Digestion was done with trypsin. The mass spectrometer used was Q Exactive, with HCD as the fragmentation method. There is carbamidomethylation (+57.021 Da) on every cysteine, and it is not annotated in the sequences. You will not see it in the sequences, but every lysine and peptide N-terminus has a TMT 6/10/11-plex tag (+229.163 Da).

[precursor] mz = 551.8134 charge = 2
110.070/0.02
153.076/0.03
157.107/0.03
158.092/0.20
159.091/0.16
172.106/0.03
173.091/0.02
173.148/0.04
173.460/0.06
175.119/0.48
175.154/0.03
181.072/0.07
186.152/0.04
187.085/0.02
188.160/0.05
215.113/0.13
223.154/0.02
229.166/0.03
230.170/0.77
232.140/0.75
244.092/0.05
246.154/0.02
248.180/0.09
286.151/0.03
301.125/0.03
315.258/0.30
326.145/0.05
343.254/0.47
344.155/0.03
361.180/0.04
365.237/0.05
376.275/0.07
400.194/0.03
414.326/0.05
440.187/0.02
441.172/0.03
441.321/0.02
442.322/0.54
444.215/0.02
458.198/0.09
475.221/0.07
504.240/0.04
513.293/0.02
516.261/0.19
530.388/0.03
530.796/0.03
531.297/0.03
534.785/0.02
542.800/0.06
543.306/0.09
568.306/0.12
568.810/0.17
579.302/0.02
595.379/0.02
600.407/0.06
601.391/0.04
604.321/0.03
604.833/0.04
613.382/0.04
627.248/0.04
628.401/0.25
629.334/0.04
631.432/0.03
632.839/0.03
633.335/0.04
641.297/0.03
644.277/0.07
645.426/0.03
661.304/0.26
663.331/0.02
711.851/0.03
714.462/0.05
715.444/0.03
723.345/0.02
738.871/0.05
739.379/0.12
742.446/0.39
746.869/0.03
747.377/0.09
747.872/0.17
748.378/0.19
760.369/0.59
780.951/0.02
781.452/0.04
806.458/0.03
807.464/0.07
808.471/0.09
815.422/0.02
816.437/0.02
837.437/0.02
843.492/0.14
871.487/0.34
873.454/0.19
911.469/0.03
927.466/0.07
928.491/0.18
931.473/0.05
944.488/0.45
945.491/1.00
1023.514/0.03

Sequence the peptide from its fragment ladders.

From precursor m/z 551.8134 and charge 2+, the neutral mass comes to 1101.612 Da.

Starting from water plus a proton (19.018), the y series reads from the C-terminus:
y1 175.119: +156.101 = R
y2 232.140: +57.021 = G
y3 361.180: +129.040 = E
y4 475.221: +114.041 = N
y5 661.304: +186.083 = W
y6 760.369: +99.065 = V
Difference between MH+ and the last y ion: 342.25 = L/I with the terminal +229.16

b series, N-terminal end first, starting from the mass of a proton (1.007):
b1 343.254: +342.247 = L/I with the terminal +229.16
b2 442.322: +99.068 = V
b3 628.401: +186.079 = W
b4 742.446: +114.045 = N
b5 871.487: +129.041 = E
From the final b ion to the whole peptide (MH+ minus water): 213.12 = a gap, perhaps G + R, or N + V

The matched peptide reads IVWNEGR and has a calculated mass of 1101.613 Da. The masses do not tell L from I, so that choice is not read from the ladders.

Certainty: near certain, 99%
Assignments: 157.11 y1-H2O | 158.09 y1-NH3 | 159.09 immonium W | 175.12 y1 | 215.11 y2-NH3 | 230.17 intact tag | 232.14 y2 | 244.09 internal NE | 315.26 a1 | 343.25 b1 | 344.16 y3-NH3 | 361.18 y3 | 400.19 internal VWN | 414.33 a2 | 442.32 b2 | 458.20 y4-NH3 | 475.22 y4 | 600.41 a3 | 628.40 b3 | 644.28 y5-NH3 | 661.30 y5 | 742.45 b4 | 760.37 y6 | 843.49 a5 | 871.49 b5